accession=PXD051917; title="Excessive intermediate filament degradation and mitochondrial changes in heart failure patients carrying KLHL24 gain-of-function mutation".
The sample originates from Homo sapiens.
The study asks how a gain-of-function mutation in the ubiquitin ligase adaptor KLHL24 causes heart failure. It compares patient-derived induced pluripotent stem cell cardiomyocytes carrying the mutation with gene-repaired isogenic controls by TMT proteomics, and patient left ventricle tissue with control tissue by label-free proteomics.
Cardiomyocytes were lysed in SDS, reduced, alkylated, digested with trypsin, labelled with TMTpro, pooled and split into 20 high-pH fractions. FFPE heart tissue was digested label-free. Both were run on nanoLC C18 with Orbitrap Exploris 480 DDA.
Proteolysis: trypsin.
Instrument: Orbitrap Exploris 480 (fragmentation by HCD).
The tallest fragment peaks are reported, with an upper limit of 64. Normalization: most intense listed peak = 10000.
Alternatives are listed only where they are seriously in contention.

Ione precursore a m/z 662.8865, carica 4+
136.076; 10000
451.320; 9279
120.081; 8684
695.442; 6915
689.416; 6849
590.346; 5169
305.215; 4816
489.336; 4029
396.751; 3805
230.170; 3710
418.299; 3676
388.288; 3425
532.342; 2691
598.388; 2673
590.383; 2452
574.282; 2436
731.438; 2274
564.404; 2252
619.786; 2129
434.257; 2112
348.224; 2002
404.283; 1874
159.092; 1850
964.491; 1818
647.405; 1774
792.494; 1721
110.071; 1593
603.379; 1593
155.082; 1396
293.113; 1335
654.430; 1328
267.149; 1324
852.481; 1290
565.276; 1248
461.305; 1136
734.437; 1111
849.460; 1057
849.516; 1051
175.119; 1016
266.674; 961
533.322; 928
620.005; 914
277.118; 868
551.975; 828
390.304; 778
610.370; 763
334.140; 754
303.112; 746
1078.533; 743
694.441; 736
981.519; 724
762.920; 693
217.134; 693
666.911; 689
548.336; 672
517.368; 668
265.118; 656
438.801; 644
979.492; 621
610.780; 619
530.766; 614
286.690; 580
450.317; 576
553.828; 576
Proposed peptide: [TMTpro]-VQAQLNTEQLLDDVVAK[TMTpro]R (confidence 90%)
Formula: C103[13C]14H200N28[15N]4O36 | Calculated monoisotopic mass: 2647.5154 Da | Precursor error: +0.6 ppm | Cleavages seen: 9 of 17 | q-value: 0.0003 | Protein match: UAP56-interacting factor (FYTTD1, Q96QD9) | Species: Homo sapiens
Assigned peaks:
175.119 → y1
438.801 → y5²⁺
553.828 → y7²⁺
610.370 → y8²⁺
666.911 → y9²⁺
404.283 → b1
532.342 → b2
603.379 → b3
731.438 → b4
305.215 → whole tag
Probable co-eluting peptide: [TMTpro]-LATGSDDNC[Carbamidomethyl]AAFFEGPPFK[TMTpro], charge 4, m/z 663.84; its peaks: y1 451.320, b2 489.336, b3 590.383, y2 598.388, b4 647.405, y3 695.442, b5 734.437, y4 792.494, b6 849.460, y5 849.516, b7 964.491, b8 1078.533